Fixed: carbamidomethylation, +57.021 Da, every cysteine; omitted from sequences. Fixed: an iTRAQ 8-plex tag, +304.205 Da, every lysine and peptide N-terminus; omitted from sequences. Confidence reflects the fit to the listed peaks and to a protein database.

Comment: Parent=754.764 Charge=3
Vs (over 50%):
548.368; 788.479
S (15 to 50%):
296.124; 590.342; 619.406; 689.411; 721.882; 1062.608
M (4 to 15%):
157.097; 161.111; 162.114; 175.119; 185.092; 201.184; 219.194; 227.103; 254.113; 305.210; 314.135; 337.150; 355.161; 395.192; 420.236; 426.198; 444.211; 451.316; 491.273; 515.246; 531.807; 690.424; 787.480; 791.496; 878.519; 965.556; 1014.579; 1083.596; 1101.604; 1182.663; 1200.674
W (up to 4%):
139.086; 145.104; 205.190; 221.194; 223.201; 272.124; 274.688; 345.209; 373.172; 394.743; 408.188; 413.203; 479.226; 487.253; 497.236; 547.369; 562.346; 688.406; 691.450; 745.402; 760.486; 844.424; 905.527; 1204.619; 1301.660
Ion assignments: 157.097 is int. PS-CO, 185.092 is int. PS, 227.103 is int. PE, 254.113 is int. PSS-H2O, 272.124 is int. PSS, 274.688 is y2^2, 296.124 is int. PES-H2O, 305.210 is whole tag, 314.135 is int. PES, 373.172 is int. PSST, 413.203 is int. VPES, 420.236 is b1, 451.316 is y1, 491.273 is b2, 515.246 is int. PSSTAA, 531.807 is y8^2, 548.368 is y2, 562.346 is a3, 590.342 is b3, 619.406 is y3, 689.411 is b4, 760.486 is a5, 788.479 is b5, 791.496 is y5, 878.519 is y6, 965.556 is y7, 1014.579 is b7, 1062.608 is y8, 1083.596 is b8-H2O, 1101.604 is b8, 1182.663 is b9-H2O, 1200.674 is b9
Ranked matches:
* DAVVVPESVPSSTAAPK (near certain, 99%)
Mods: only the fixed ones; Calculated monoisotopic mass: 2261.2728 Da; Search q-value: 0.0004; From protein: Uncharacterized protein (PHATRDRAFT_48657, B7G810); Location: 258-274; Taxon: Phaeodactylum tricornutum; Observed mass: 2261.270 Da; Residues whose order the peaks leave open: P6-E7, T13-A14

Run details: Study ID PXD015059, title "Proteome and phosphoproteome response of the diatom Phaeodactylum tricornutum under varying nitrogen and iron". Species sampled: Phaeodactylum tricornutum. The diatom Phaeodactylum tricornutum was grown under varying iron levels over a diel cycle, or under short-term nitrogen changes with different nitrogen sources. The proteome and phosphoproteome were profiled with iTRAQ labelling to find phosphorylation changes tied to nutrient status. Experimental condition: material: cells. Peptides were produced with trypsin as the protease. Spectra were acquired on LTQ Orbitrap Velos.